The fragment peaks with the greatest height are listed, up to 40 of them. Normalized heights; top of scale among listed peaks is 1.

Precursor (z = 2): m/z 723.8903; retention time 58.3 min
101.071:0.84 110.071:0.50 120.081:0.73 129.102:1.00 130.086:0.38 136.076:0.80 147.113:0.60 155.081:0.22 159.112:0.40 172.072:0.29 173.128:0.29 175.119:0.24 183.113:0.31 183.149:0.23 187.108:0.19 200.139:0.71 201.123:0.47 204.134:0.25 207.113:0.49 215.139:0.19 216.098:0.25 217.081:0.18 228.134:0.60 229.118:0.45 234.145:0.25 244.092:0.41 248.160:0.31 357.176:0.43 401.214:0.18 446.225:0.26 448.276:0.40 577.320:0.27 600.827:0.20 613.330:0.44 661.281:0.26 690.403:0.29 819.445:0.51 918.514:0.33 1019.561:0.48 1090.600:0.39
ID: LDQATVEIESLTK
Estimated confidence: very strong
Modified residues: none | Chemical formula: C62H107N15O24 | Error: +3.3 ppm | Explained intensity: 46% | Backbone bonds with an ion: 10 of 12 | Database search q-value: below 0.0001 | Protein match: Nucleoprotein TPR (Mgtor, A1Z8P9) | Species: Drosophila melanogaster | Residues whose order the peaks leave open: L1-D2, S10-L11
Ions assigned:
101.071:0.84 [Q immonium] 110.071:0.50 [unassigned] 120.081:0.73 [unassigned] 129.102:1.00 [y1-H2O] 130.086:0.38 [y1-NH3] 136.076:0.80 [unassigned] 147.113:0.60 [y1] 155.081:0.22 [unassigned] 159.112:0.40 [unassigned] 172.072:0.29 [unassigned] 173.128:0.29 [unassigned] 175.119:0.24 [unassigned] 183.113:0.31 [unassigned] 183.149:0.23 [unassigned] 187.108:0.19 [unassigned] 200.139:0.71 [unassigned] 201.123:0.47 [a2] 204.134:0.25 [unassigned] 207.113:0.49 [unassigned] 215.139:0.19 [unassigned] 216.098:0.25 [unassigned] 217.081:0.18 [unassigned] 228.134:0.60 [unassigned] 229.118:0.45 [b2] 234.145:0.25 [unassigned] 244.092:0.41 [unassigned] 248.160:0.31 [y2] 357.176:0.43 [b3] 401.214:0.18 [unassigned] 446.225:0.26 [unassigned] 448.276:0.40 [y4] 577.320:0.27 [y5] 600.827:0.20 [y11-H2O^2+] 613.330:0.44 [unassigned] 661.281:0.26 [unassigned] 690.403:0.29 [y6] 819.445:0.51 [y7] 918.514:0.33 [y8] 1019.561:0.48 [y9] 1090.600:0.39 [y10]

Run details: The material is from Drosophila melanogaster. Peptides were produced with trypsin as the protease. Instrument: Q Exactive; fragmentation: HCD.